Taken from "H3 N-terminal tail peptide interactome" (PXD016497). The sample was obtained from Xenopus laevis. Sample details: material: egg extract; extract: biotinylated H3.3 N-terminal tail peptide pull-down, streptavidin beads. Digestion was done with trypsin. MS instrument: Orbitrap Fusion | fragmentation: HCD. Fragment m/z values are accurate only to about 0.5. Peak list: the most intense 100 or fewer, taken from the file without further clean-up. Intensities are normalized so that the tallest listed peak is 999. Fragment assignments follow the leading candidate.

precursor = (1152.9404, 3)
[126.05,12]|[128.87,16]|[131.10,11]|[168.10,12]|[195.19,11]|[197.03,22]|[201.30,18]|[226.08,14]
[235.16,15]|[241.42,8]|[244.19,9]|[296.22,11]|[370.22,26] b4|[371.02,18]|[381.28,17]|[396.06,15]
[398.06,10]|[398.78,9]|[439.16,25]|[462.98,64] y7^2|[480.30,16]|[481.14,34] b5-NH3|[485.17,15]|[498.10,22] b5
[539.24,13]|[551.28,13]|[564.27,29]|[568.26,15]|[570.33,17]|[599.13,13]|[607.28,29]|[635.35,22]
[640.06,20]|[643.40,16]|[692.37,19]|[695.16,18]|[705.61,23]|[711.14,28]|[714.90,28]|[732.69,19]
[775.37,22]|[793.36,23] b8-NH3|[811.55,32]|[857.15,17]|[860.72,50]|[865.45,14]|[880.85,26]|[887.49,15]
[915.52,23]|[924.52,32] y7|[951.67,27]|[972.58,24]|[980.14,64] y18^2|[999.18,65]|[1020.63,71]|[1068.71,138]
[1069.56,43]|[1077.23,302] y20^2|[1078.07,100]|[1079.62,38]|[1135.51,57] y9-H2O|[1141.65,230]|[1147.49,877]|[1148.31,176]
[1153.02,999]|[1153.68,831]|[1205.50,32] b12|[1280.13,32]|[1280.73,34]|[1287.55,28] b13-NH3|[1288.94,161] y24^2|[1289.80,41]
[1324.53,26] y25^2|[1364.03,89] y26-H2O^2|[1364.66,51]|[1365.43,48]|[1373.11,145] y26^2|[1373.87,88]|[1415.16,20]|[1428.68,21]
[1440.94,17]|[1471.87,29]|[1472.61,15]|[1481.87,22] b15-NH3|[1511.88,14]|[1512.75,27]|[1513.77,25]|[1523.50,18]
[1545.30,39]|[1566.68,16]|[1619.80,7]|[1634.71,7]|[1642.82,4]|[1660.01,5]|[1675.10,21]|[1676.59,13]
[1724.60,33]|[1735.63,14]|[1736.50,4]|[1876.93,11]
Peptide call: QSGPQSQPAPLNVPPPAAPVLGTVNDENRRPPR
Conf.: highly likely
Modified residues: none | Molecular formula: C149H242N48O47 | Mass error: -0.8 ppm | Share of listed intensity explained: 18% | Backbone bonds with an ion: 9 of 32 | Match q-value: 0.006 | Order taken from the database: Q1-P4, S6-Q7, P10-N12, P16-D26, E27-R33